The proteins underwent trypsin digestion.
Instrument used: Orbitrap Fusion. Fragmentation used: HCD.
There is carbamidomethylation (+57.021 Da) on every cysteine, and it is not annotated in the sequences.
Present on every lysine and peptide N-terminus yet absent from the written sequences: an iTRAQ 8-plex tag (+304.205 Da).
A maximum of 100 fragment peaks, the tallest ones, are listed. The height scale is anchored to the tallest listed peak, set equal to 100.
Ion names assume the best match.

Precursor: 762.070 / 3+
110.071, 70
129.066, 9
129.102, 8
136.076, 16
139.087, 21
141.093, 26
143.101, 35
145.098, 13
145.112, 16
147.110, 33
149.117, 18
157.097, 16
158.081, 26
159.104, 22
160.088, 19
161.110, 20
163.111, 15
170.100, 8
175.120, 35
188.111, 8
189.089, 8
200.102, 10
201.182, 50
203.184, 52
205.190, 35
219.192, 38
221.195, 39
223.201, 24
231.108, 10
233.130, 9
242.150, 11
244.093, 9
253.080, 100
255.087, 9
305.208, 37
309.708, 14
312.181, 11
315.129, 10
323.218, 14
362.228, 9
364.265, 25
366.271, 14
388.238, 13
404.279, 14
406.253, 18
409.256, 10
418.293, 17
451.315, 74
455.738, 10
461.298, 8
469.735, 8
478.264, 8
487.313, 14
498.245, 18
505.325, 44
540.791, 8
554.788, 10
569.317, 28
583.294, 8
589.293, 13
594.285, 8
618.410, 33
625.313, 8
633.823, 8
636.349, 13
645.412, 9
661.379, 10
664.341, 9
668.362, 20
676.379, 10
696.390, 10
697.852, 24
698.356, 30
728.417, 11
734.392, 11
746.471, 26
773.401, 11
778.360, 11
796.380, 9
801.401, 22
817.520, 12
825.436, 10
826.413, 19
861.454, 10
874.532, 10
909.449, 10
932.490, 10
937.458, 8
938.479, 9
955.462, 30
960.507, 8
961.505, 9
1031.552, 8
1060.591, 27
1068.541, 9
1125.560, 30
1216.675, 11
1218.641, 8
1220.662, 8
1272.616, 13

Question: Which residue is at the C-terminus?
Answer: That is arginine (R).

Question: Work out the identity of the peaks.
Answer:
imm H	110.071
y1+	175.120
internal AGA	200.102
internal GAD	244.093
y2+	312.181
internal QEG	315.129
b1+	406.253
b2-H2O+	487.313
b2+	505.325
y5+	569.317
b3+	618.410
y6+	698.356
b4+	746.471
b5+	817.520
y7+	826.413
b6+	874.532
y8-H2O+	937.458
y8+	955.462
b8+	1060.591
y9+	1068.541
y10+	1125.560
b10+	1216.675

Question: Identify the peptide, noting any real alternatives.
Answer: TVLQAGADVGIEQEGTVHR 0.99

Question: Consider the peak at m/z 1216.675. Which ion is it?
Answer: The m/z 1216.675 peak is b10+, meaning the first 10 residues (TVLQAGADVG), charge 1+.

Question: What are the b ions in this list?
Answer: b1, b2, b3, b4, b5, b6, b8 and b10.

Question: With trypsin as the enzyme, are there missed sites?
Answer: Zero.